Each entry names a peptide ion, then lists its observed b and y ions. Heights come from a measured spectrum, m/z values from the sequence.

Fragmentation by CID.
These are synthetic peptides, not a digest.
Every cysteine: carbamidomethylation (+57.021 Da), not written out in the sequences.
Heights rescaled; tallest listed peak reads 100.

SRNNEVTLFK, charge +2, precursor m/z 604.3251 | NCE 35
BEGIN PEAKS
244.140  3 b_2
294.181  40 y_2
304.194  1 y_5++
350.672  1 b_6++
358.183  5 b_3
368.716  1 y_6++
401.196  5 b_7++
407.265  14 y_3
425.737  1 y_7++
457.738  6 b_8++
472.226  15 b_4
508.313  24 y_4
531.272  5 b_9++
560.809  1 y_9++
601.269  1 b_5
607.381  1 y_5
700.337  25 b_6
736.424  2 y_6
801.385  33 b_7
850.467  3 y_7
914.469  100 b_8
964.510  9 y_8
1061.537  66 b_9
END PEAKS

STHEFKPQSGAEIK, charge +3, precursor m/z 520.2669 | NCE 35
BEGIN PEAKS
147.113  1 y_1
189.087  1 b_2
195.123  2 y_3++
228.098  1 b_4++
259.153  1 y_5++
260.197  37 y_2
301.632  1 b_5++
326.146  6 b_3
389.239  1 y_3
414.206  3 b_7++
415.224  12 y_8++
455.188  16 b_4
460.277  3 y_4
478.235  5 b_8++
479.272  6 y_9++
550.262  4 b_10++
552.806  17 y_10++
585.781  6 b_11++
602.257  9 b_5
604.330  5 y_6
617.327  34 y_11++
650.302  100 b_12++
685.857  25 y_12++
706.844  13 b_13++
730.352  4 b_6
732.389  1 y_7
736.381  2 y_13++
827.405  1 b_7
829.441  9 y_8
955.463  1 b_8
957.536  1 y_9
1042.495  1 b_9
1099.517  1 b_10
1104.605  1 y_10
1170.554  1 b_11
1299.596  1 b_12
END PEAKS

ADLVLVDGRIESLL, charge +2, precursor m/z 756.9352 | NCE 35
BEGIN PEAKS
245.186  6 y_2
300.155  8 b_3
332.218  16 y_3
394.237  1 y_7++
399.224  13 b_4
461.261  9 y_4
470.267  3 b_9++
501.285  1 y_9++
512.308  23 b_5
526.809  7 b_10++
557.827  1 y_10++
574.345  10 y_5
607.361  2 y_11++
611.376  27 b_6
634.846  100 b_12++
663.903  2 y_12++
691.388  81 b_13++
721.417  1 y_13++
726.403  16 b_7
730.446  5 y_6
783.425  10 b_8
787.467  25 y_7
902.494  48 y_8
939.526  28 b_9
1001.563  37 y_9
1052.610  44 b_10
1114.647  29 y_10
1181.652  93 b_11
1213.715  3 y_11
1268.684  42 b_12
1326.799  1 y_12
1381.769  4 b_13
END PEAKS

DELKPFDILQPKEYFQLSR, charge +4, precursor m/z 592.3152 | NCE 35
BEGIN PEAKS
175.119  1 y_1
188.121  1 y_3++
245.077  7 b_2
252.150  2 y_4++
262.151  7 y_2
292.158  1 b_5++
325.685  3 y_5++
357.526  1 y_8+++
358.161  4 b_3
365.692  1 b_6++
375.235  27 y_3
389.877  4 y_9+++
407.216  2 y_6++
423.206  3 b_7++
432.563  3 y_10+++
470.258  8 y_11+++
475.598  1 b_12+++
479.748  12 b_8++
486.256  6 b_4
503.294  25 y_4
507.952  3 y_12+++
518.612  5 b_13+++
536.290  15 b_9++
546.295  2 y_13+++
583.309  20 b_5
584.311  100 y_9++
595.317  1 y_14+++
600.319  8 b_10++
621.989  8 b_15+++
627.668  3 y_15+++
648.341  33 y_10++
648.845  33 b_11++
650.362  5 y_5
664.675  6 b_16+++
670.367  6 y_16+++
704.883  25 y_11++
712.893  3 b_12++
730.377  3 b_6
761.425  4 y_12++
777.414  12 b_13++
813.425  1 y_6
818.938  2 y_13++
845.404  12 b_7
892.473  1 y_14++
940.999  4 y_15++
942.468  1 y_7
958.488  28 b_8
1005.046  1 y_16++
1061.588  1 y_17++
1070.563  1 y_8
1071.572  6 b_9
1126.110  1 y_18++
1167.616  1 y_9
1199.631  3 b_10
END PEAKS

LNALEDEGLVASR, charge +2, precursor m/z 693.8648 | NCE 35
BEGIN PEAKS
228.134  14 b_2
262.151  11 y_2
299.171  31 b_3
333.188  42 y_3
366.206  1 y_7++
412.255  11 b_4
423.719  1 y_8++
432.257  44 y_4
488.241  1 y_9++
541.298  11 b_5
545.341  12 y_5
602.362  42 y_6
637.323  5 y_12++
656.325  8 b_6
731.405  25 y_7
785.368  9 b_7
842.389  5 b_8
846.432  69 y_8
955.473  15 b_9
975.474  100 y_9
1054.542  26 b_10
1088.558  40 y_10
1125.579  11 b_11
1159.595  40 y_11
1212.611  3 b_12
1273.638  1 y_12
END PEAKS

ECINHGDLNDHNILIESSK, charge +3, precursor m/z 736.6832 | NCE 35
BEGIN PEAKS
234.145  3 y_2
290.081  3 b_2
321.177  25 y_3
356.148  1 b_6++
395.239  1 y_7++
403.165  2 b_3
450.219  14 y_4
452.261  1 y_8++
470.203  1 b_8++
517.208  1 b_4
520.790  41 y_9++
527.225  1 b_9++
563.304  20 y_5
578.304  7 y_10++
635.325  9 y_11++
653.267  14 b_11++
654.266  9 b_5
676.388  41 y_6
691.867  100 y_12++
710.289  23 b_12++
711.288  11 b_6
749.381  7 y_13++
766.831  16 b_13++
777.892  53 y_14++
789.472  31 y_7
826.315  27 b_7
846.421  50 y_15++
879.915  18 b_15++
903.442  92 y_16++
903.515  92 y_8
939.399  4 b_8
987.952  2 b_17++
1040.000  1 y_18++
1040.573  10 y_9
1053.442  3 b_9
1155.600  3 y_10
1168.469  13 b_10
1269.643  2 y_11
1305.528  1 b_11
1382.727  1 y_12
1419.571  1 b_12
1497.754  1 y_13
1532.655  1 b_13
1554.776  1 y_14
1645.739  1 b_14
END PEAKS

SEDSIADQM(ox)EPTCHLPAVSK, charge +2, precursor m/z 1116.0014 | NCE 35
BEGIN PEAKS
332.109  2 b_3
333.213  5 y_3
404.250  3 y_4
419.141  5 b_4
501.303  100 y_5
532.225  5 b_5
555.292  4 y_10++
603.262  5 b_6
614.387  21 y_6
693.331  2 y_12++
718.289  19 b_7
751.446  17 y_7
757.361  12 y_13++
814.874  18 y_14++
846.348  6 b_8
850.393  41 y_15++
906.935  16 y_16++
911.477  14 y_8
914.380  1 b_16++
949.898  9 b_17++
950.451  83 y_17++
993.383  6 b_9
999.433  19 b_18++
1007.964  34 y_18++
1012.524  6 y_9
1042.949  13 b_19++
1072.485  17 y_19++
1109.577  3 y_10
1122.426  4 b_10
1219.478  2 b_11
1238.620  27 y_11
1320.526  2 b_12
1385.655  16 y_12
1480.557  3 b_13
1513.714  34 y_13
1617.616  15 b_14
1628.741  23 y_14
1699.778  15 y_15
1730.700  78 b_15
1812.862  1 y_16
1827.752  2 b_16
1898.790  6 b_17
1899.894  7 y_17
1997.858  13 b_18
END PEAKS

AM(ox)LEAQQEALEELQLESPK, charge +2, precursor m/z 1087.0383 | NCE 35
BEGIN PEAKS
331.198  19 y_3
332.164  4 b_3
460.240  11 y_4
461.206  16 b_4
532.244  9 b_5
573.324  35 y_5
593.322  1 y_10++
660.302  16 b_6
693.362  1 y_12++
701.383  38 y_6
757.391  1 y_13++
788.361  16 b_7
814.467  43 y_7
821.420  1 y_14++
917.403  33 b_8
921.460  1 y_16++
943.509  68 y_8
978.002  19 y_17++
988.440  34 b_9
1051.520  1 y_18++
1072.552  88 y_9
1101.525  21 b_10
1185.636  83 y_10
1230.567  31 b_11
1256.673  100 y_11
1359.610  24 b_12
1385.716  74 y_12
1472.694  32 b_13
1513.774  67 y_13
1600.752  19 b_14
1641.833  36 y_14
1712.870  39 y_15
1713.836  39 b_15
1841.913  9 y_16
1842.879  51 b_16
1929.911  12 b_17
1954.997  3 y_17
END PEAKS

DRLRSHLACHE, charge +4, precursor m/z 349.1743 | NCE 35
BEGIN PEAKS
143.063  1 y_2++
148.060  11 y_1
181.112  1 b_4+++
193.113  1 b_3++
223.079  1 y_3++
255.809  11 b_6+++
256.115  11 y_6+++
258.597  2 y_4++
271.164  6 b_4++
272.135  3 b_2
285.119  6 y_2
285.126  6 y_7+++
293.503  6 b_7+++
314.680  1 b_5++
315.139  22 y_5++
317.182  23 b_8+++
370.526  3 b_9+++
374.854  11 y_9+++
383.209  100 b_6++
383.669  45 y_6++
385.219  2 b_3
416.212  23 b_10+++
426.888  4 y_10+++
427.185  4 y_7++
439.751  22 b_7++
445.150  22 y_3
475.270  7 b_8++
505.235  1 y_8++
516.187  27 y_4
541.320  4 b_4
555.285  25 b_9++
561.777  1 y_9++
628.353  1 b_5
629.271  3 y_5
766.330  1 y_6
END PEAKS

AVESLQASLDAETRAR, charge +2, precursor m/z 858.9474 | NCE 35
BEGIN PEAKS
246.156  2 y_2
300.155  1 b_3
387.187  5 b_4
402.257  1 y_3
466.251  2 y_8++
500.271  5 b_5
503.305  22 y_4
545.286  3 y_10++
609.315  4 y_11++
628.330  7 b_6
632.347  6 y_5
665.857  7 y_12++
699.367  10 b_7
703.385  100 y_6
709.373  50 y_13++
736.373  5 b_14++
773.895  12 y_14++
786.399  13 b_8
818.411  10 y_7
823.429  10 y_15++
899.483  3 b_9
931.496  3 y_8
1014.510  13 b_10
1018.528  8 y_9
1085.547  4 b_11
1089.565  5 y_10
1214.590  2 b_12
1217.623  3 y_11
1315.638  1 b_13
1330.707  1 y_12
1417.739  1 y_13
1471.739  7 b_14
1542.776  10 b_15
1546.782  1 y_14
END PEAKS

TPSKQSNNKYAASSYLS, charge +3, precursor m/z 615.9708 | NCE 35
BEGIN PEAKS
199.108  1 b_2
219.134  2 y_2
286.140  1 b_3
315.166  1 b_6++
372.188  1 b_7++
382.197  1 y_3
414.235  1 b_4
429.209  1 b_8++
469.229  6 y_4
493.257  2 b_9++
495.251  2 y_9++
542.293  1 b_5
552.272  1 y_10++
556.261  1 y_5
609.293  3 y_11++
610.307  3 b_11++
627.298  1 y_6
629.325  1 b_6
645.826  4 b_12++
652.810  1 y_12++
689.341  9 b_13++
698.336  1 y_7
732.857  7 b_14++
743.368  1 b_7
780.886  1 y_14++
814.389  100 b_15++
857.411  3 b_8
861.399  1 y_8
870.931  34 b_16++
872.929  1 y_16++
985.506  1 b_9
989.494  1 y_9
1290.644  1 b_12
1432.670  1 y_13
END PEAKS